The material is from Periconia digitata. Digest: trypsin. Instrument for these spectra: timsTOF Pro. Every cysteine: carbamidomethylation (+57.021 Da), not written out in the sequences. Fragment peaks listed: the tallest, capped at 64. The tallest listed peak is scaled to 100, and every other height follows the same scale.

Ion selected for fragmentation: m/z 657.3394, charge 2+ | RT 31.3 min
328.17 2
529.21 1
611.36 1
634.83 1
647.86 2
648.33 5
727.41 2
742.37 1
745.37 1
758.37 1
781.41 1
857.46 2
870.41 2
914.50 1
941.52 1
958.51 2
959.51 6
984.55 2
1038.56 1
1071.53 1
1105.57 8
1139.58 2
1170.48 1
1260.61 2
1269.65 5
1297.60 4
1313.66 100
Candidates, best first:
- AHFTLNWPTAR 80%
- another sequence or form 20%
Observed mass: 1312.664 Da
Annotated peaks:
  328.17 a_3
  648.33 precursor-18^2
  857.46 y_7
  870.41 b_7
  958.51 y_8
  1105.57 y_9
  1139.58 b_10
  1313.66 precursor